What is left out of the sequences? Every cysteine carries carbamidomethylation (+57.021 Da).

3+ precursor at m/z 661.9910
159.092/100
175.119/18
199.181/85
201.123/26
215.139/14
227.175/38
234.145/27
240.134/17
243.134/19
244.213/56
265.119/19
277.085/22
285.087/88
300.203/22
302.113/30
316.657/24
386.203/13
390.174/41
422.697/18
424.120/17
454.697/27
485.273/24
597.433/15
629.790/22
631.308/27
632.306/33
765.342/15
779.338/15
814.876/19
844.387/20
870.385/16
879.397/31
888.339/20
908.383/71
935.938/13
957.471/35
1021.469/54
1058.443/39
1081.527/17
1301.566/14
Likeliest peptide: ILEVDLDKGICDESYSK
P(correct): 0.99
Alternatives: -
Molecular formula: C85H138N20O32S | Precursor error: +0.3 ppm | Explained intensity: 26% | Organism: Entamoeba histolytica | Residues the ladder does not order: D5-L6, D7-K8, G9-I10, C11-Y15, S16-K17
Ion assignments: a2 199.18, b2 227.18, y2 234.15, y13 2+ 765.34, y14 2+ 814.88, y15-H2O 2+ 870.39, y15 2+ 879.40, y7 888.34, y16 2+ 935.94, y9 1058.44, y11 1301.57

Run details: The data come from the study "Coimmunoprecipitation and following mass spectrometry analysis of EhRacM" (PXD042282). Taxon: Entamoeba histolytica HM-1:IMSS. The sample: strain: HM-1:IMSS; material: trophozoites; genotype: HA-EhRacM overexpression; treatment: DSP crosslinking; medium: BIS medium; extract: anti-HA co-immunoprecipitation eluate. The enzyme used for digestion was trypsin. The instrument was Orbitrap Fusion Lumos.